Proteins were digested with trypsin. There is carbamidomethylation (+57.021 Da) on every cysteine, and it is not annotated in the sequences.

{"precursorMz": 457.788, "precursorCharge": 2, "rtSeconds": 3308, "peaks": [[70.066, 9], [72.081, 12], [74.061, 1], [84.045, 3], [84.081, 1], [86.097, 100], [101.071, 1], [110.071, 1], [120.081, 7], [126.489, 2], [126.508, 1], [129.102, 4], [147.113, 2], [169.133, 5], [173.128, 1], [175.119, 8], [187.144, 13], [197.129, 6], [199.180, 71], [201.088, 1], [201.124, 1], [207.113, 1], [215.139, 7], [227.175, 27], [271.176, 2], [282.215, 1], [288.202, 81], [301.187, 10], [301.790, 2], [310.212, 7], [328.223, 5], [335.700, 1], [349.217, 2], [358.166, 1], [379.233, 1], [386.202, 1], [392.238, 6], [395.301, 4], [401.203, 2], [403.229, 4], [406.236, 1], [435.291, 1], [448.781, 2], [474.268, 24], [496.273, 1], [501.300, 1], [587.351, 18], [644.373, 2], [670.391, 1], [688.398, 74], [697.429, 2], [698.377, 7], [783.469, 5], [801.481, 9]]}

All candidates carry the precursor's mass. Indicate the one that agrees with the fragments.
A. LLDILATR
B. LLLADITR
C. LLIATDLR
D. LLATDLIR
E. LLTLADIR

E, i.e. LLTLADIR. In terms of matched b and y ions, the counts are 4 for A, 4 for B, 6 for C, 5 for D and 9 for E.

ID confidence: 99%
Peak identities:
74.061,Imm-T
86.097,Imm-L/I
175.119,y1
187.144,int(LT-CO)
197.129,int(LT-H2O)
199.180,a2
215.139,int(LT)
227.175,b2
271.176,y2-NH3
288.202,y2
310.212,b3-H2O
328.223,b3
335.700,y6-H2O²⁺
386.202,y3-NH3
392.238,y7-H2O²⁺
401.203,int(TLAD)
403.229,y3
448.781,parent-H2O²⁺
474.268,y4
587.351,y5
670.391,y6-H2O
688.398,y6
783.469,y7-H2O
801.481,y7